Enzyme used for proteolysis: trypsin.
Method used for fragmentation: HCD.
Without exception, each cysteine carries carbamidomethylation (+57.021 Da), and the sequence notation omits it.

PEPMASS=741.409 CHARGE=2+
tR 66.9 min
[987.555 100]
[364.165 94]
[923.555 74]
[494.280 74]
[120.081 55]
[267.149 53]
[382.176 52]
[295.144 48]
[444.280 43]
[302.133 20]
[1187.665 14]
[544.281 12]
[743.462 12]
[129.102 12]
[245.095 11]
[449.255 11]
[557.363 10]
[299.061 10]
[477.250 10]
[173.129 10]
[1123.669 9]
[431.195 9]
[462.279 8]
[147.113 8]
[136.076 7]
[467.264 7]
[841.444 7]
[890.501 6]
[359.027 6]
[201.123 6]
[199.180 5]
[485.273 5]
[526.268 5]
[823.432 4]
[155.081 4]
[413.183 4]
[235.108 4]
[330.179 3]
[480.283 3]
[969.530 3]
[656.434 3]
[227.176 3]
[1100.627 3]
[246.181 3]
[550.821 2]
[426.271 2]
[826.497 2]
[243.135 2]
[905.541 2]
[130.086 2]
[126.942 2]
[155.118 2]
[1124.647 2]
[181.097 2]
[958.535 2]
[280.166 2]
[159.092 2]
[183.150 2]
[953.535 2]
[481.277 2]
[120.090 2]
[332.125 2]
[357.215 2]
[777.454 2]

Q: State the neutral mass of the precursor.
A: The calculation (m/z − 1.00728) × 2 returns 1480.803 Da.

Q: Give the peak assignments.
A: y1 = 147.113, y2 = 246.181, y4 = 444.280, y5 = 557.363, y6 = 656.434, y7 = 743.462, y8 = 890.501, y9 = 987.555, y9^2+ = 494.280, y10 = 1100.627, y10^2+ = 550.821, y11 = 1187.665, b2 = 295.144, b3 = 382.176, y1-18 = 129.102, y1-17 = 130.086, y4-18 = 426.271, y8-64 = 826.497, y9-64 = 923.555, y9-64^2+ = 462.279, y9-18^2+ = 485.273, y11-64 = 1123.669, b3-18 = 364.165, b4-18 = 477.250, a2 = 267.149, int. SI-28 = 173.129, int. SI = 201.123, int. FS = 235.108, int. PM(ox) = 245.095, int. PM(ox)S = 332.125, int. PM(ox)SV = 431.195, int. PM(ox)SVL = 544.281, imm(F) = 120.081

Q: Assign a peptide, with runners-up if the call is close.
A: FFSIPM(ox)SVLPTVK
Assignment confidence: 99%
Other candidates: nothing close

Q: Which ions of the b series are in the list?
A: b2 and b3.

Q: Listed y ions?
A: y1, y2, y4, y5, y6, y7, y8, y9, y10 and y11.

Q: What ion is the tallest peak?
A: m/z 987.555 is identified as y9, representing the last 9 residues (PMSVLPTVK), charge 1+.